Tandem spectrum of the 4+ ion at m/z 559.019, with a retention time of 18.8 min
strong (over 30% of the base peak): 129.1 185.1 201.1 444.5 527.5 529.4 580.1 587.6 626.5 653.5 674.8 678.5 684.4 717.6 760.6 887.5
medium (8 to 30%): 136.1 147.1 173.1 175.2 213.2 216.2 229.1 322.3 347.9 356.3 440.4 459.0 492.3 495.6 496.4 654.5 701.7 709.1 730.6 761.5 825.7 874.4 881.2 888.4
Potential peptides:
- EAPASQESQFTDRYPEHLK, 0.99
PTMs: none
Elemental formula: C97H145N27O34
Explained intensity: 34%
Cleavages seen: 6 of 18
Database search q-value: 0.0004
Protein: Thyroid transcription factor 1-associated protein 26 (Ccdc59, Q8R2N0)
Residues: 76-94
Neutral mass: 2232.047 Da
Assignments: 147.1 y1, 580.1 y9++, 653.5 y10++, 717.6 y11++, 825.7 y13++, 678.5 y17+++, 201.1 b2, 129.1 y1-H2O, 173.1 a2, 529.4 b10-H2O++ or y8++, 136.1 Imm-Y

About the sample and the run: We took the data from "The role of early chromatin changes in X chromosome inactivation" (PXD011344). The material is from Mus musculus. The sample: strain: TX1072 female embryonic stem cell line or derived clone; material: embryonic stem cell nuclear extract; extract: anti-FLAG immunoprecipitation, on-bead digest. The protein sample was treated with trypsin for digestion. Tandem mass spectra were obtained on Orbitrap Fusion by means of HCD fragmentation. The fragment scans are low resolution (about ±0.5 m/z).